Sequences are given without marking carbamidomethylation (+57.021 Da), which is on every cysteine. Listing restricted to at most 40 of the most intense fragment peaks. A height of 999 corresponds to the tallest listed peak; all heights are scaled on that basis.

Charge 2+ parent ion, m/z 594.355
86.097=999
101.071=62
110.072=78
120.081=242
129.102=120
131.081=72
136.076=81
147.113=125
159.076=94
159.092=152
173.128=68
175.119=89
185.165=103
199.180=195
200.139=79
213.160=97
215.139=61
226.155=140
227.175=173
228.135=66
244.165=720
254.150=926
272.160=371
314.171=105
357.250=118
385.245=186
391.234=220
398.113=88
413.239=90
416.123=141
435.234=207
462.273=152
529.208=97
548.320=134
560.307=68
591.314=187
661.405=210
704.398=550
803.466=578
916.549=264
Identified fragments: {"147.113": "y1", "244.165": "y2", "391.234": "y3", "462.273": "y4", "591.314": "y5", "704.398": "y6", "803.466": "y7", "916.549": "y8", "159.076": "b2", "272.160": "b3", "385.245": "b4", "129.102": "y1-18", "226.155": "y2-18", "254.150": "b3-18", "131.081": "a2", "357.250": "a4", "185.165": "internal-LV-28", "199.180": "internal-LL-28", "213.160": "internal-LV", "215.139": "internal-TL", "227.175": "internal-LL", "314.171": "internal-LEA", "413.239": "internal-VLEA", "86.097": "immonium L/I", "120.081": "immonium F"}
Candidate: GTLLVLEAFPK
Confidence in the match: firm, 99%
PTMs: none
Chemical formula: C57H94N12O15
Matched intensity: 81%
Bond coverage: 9 of 10
Protein match: Ig-like domain-containing protein (PSYICH_LOCUS13317, A0A9P0D3B4)
Protein positions: 1724-1734
Taxon: Psylliodes chrysocephalus
Order not shown by the fragments: G1-T2

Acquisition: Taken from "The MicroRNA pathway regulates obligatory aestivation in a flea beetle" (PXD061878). The specimen is from Psylliodes chrysocephalus. The sample: material: whole body, adult females (pool of 4). For digestion, trypsin was used. Spectra were recorded on Q Exactive using HCD fragmentation.